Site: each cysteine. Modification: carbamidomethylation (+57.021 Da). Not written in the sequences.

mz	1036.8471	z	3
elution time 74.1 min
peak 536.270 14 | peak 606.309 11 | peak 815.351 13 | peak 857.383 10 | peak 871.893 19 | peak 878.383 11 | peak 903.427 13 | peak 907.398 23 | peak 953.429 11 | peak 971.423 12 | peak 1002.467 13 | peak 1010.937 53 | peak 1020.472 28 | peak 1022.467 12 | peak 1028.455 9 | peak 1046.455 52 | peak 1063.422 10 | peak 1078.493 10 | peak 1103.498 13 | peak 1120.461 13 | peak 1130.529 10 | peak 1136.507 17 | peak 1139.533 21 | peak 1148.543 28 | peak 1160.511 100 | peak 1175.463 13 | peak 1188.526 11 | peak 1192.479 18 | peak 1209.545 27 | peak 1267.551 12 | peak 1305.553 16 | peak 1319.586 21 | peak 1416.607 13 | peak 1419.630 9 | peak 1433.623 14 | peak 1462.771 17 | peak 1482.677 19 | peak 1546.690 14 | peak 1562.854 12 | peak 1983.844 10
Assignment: YETLVDADLQGNYNEEEVEQLIQVALL, probability 0.90
Modified residues: none
Molecular formula: C137H214N32O50
Calculated mass: 3107.5187 Da
Precursor mass error: +0.3 ppm
Bond coverage: 7 of 26
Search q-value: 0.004
Specificity: one end was not made by the enzyme
Order not shown by the fragments: Y1-V5, D6-D8, G11-N12, N14-E17, V18-L27
What each peak is: 606.309 is b5; 907.398 is b8; 1020.472 is b9; 1148.543 is b10; 1319.586 is b12; 1482.677 is b13; 1983.844 is b17; 1002.467 is b9-H2O; 1130.529 is b10-H2O; 1188.526 is b11-NH3

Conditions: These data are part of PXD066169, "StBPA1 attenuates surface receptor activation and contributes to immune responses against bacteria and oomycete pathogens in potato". The biological material was derived from Solanum tuberosum. Digestion protease: trypsin. Acquired on Q Exactive.